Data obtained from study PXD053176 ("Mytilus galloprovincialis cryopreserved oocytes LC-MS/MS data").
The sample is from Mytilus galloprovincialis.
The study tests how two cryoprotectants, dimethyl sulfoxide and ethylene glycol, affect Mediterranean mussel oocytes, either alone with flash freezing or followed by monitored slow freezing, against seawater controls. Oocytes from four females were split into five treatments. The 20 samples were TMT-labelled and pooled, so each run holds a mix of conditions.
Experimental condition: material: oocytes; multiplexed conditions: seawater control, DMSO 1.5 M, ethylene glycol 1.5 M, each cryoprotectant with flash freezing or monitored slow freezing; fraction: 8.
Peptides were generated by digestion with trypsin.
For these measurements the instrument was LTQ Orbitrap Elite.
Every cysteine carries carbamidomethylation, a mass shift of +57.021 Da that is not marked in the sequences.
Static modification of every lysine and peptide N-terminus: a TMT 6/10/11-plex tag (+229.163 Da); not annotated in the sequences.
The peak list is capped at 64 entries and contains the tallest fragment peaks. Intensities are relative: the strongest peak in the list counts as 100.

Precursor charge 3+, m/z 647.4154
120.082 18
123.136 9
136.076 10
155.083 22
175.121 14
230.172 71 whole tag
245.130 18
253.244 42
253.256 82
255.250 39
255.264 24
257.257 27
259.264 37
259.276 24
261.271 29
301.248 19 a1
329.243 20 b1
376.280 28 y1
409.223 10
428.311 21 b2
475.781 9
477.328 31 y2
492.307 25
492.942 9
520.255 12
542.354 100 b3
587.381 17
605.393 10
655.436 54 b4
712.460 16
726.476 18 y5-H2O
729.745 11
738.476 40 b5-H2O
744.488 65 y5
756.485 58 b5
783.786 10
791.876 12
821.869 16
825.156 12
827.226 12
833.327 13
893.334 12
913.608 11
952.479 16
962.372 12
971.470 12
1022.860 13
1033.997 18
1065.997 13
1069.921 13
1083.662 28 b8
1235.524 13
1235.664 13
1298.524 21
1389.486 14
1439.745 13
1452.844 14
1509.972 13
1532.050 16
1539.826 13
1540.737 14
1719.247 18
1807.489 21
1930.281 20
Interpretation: VVNLTLVDLPGLTK
Reliability: confident
Mods: only the fixed ones | Monoisotopic mass: 1939.2123 Da | Share of listed intensity explained: 38% | Backbone bonds with an ion: 9 of 13 | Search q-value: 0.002 | Residues the ladder does not order: L6-D8, P10-L12